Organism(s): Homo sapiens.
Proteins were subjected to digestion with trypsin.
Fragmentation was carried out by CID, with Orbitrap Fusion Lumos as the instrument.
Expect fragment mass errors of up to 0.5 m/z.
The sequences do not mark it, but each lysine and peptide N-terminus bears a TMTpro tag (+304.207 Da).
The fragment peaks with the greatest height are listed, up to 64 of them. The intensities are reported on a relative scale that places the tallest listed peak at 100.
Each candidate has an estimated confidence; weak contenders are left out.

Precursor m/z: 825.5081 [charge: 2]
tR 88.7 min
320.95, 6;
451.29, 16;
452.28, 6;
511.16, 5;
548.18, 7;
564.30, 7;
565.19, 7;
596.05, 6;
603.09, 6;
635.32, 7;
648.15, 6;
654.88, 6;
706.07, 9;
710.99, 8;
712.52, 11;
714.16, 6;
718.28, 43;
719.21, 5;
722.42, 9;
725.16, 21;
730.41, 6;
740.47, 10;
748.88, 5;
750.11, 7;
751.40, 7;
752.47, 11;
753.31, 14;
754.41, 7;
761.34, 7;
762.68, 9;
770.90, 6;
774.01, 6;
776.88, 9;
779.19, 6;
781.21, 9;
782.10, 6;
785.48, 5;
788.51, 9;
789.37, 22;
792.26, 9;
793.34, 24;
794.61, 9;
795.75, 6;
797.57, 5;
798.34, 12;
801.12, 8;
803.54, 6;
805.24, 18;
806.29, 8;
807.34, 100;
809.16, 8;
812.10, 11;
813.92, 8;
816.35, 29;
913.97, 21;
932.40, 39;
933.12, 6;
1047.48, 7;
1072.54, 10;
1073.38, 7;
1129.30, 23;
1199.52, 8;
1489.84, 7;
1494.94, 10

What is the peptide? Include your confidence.
AQVDPLSALK
Match confidence: confident, 98%

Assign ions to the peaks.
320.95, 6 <n/a>;
451.29, 16 <y1>;
452.28, 6 <y1 13C>;
511.16, 5 <n/a>;
548.18, 7 <n/a>;
564.30, 7 <y2>;
565.19, 7 <n/a>;
596.05, 6 <n/a>;
603.09, 6 <n/a>;
635.32, 7 <y3>;
648.15, 6 <n/a>;
654.88, 6 <n/a>;
706.07, 9 <n/a>;
710.99, 8 <n/a>;
712.52, 11 <n/a>;
714.16, 6 <n/a>;
718.28, 43 <b4>;
719.21, 5 <b4 13C>;
722.42, 9 <y4>;
725.16, 21 <n/a>;
730.41, 6 <n/a>;
740.47, 10 <n/a>;
748.88, 5 <n/a>;
750.11, 7 <n/a>;
751.40, 7 <n/a>;
752.47, 11 <n/a>;
753.31, 14 <n/a>;
754.41, 7 <n/a>;
761.34, 7 <n/a>;
762.68, 9 <n/a>;
770.90, 6 <n/a>;
774.01, 6 <n/a>;
776.88, 9 <n/a>;
779.19, 6 <n/a>;
781.21, 9 <n/a>;
782.10, 6 <n/a>;
785.48, 5 <n/a>;
788.51, 9 <n/a>;
789.37, 22 <n/a>;
792.26, 9 <n/a>;
793.34, 24 <n/a>;
794.61, 9 <n/a>;
795.75, 6 <n/a>;
797.57, 5 <b5-H2O>;
798.34, 12 <b5-NH3>;
801.12, 8 <n/a>;
803.54, 6 <n/a>;
805.24, 18 <n/a>;
806.29, 8 <n/a>;
807.34, 100 <n/a>;
809.16, 8 <n/a>;
812.10, 11 <n/a>;
813.92, 8 <n/a>;
816.35, 29 <precursor-H2O²⁺>;
913.97, 21 <n/a>;
932.40, 39 <y6>;
933.12, 6 <n/a>;
1047.48, 7 <y7>;
1072.54, 10 <n/a>;
1073.38, 7 <n/a>;
1129.30, 23 <n/a>;
1199.52, 8 <b9>;
1489.84, 7 <n/a>;
1494.94, 10 <n/a>